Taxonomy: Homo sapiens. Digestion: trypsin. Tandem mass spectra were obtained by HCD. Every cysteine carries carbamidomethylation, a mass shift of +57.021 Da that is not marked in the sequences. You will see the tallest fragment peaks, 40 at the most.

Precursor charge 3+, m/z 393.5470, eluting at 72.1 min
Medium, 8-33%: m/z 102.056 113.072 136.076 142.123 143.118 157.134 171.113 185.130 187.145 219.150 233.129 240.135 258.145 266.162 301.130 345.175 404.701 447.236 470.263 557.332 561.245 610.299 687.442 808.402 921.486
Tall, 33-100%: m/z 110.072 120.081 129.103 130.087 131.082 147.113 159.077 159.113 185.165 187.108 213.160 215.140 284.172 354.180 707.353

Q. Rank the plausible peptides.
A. ASVLTPYYHK
Estimated confidence: near certain, 99%

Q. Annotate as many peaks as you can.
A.
- 110.072: imm H
- 129.103: y1-H2O
- 130.087: y1-NH3
- 131.082: a2
- 136.076: imm Y
- 147.113: y1
- 159.077: b2
- 159.113: internal-SV-CO
- 185.165: internal-VL-CO
- 187.108: internal-SV
- 187.145: internal-LT-CO
- 213.160: internal-VL
- 215.140: internal-LT
- 240.135: b3-H2O
- 258.145: b3
- 266.162: y2-H2O
- 284.172: y2
- 301.130: internal-YH
- 354.180: y5++
- 404.701: y6++
- 447.236: y3
- 561.245: internal-PYYH
- 610.299: y4
- 707.353: y5
- 808.402: y6
- 921.486: y7

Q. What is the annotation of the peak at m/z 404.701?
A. m/z 404.701 is assigned as y6++, that is, the last 6 residues (TPYYHK), charge 2+.

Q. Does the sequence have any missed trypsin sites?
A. Zero.

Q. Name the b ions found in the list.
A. b2 and b3.

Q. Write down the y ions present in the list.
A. y1, y2, y3, y4, y5, y6 and y7.